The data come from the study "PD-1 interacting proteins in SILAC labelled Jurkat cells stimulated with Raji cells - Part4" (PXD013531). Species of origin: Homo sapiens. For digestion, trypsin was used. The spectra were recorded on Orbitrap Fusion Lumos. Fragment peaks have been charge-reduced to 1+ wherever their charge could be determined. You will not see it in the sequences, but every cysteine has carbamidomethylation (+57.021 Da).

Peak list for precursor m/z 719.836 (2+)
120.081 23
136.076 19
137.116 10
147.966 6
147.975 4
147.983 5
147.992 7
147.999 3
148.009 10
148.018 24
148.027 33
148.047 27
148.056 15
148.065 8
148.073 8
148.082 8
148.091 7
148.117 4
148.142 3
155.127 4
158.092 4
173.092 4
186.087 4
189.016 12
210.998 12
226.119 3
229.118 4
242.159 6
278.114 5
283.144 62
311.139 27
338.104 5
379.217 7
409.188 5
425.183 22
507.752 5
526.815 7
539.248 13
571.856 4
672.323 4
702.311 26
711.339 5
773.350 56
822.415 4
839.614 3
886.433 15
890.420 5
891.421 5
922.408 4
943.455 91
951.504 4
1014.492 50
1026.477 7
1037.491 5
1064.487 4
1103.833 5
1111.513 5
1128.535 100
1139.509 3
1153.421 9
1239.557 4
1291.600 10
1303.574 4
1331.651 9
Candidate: FYNAGLAYCHSK(+8) 0.99
Molecular formula: C59[13C]6H91N15[15N]2O18S
Theoretical neutral mass: 1437.6591 Da
Explained intensity: 64%
Bond coverage: 11 of 11
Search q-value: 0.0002
Protein match: Retinol dehydrogenase 11 (RDH11, Q8TC12)
Location: 195-206
Protein's organism: Homo sapiens
Order not shown by the fragments: none
Matched peaks: 1128.535 y10, 943.455 y8, 283.144 a2, 773.350 y6, 1014.492 y9, 311.139 b2, 702.311 y5, 120.081 imm F, 425.183 b3, 136.076 imm Y, 886.433 y7, 539.248 y4, 137.116 y1-H2O, 1291.600 y11, 379.217 y3, 242.159 y2, 507.752 y9(2+), 278.114 internal YN, 1111.513 y10-NH3, 186.087 internal NA, 155.127 y1, 158.092 internal NA-CO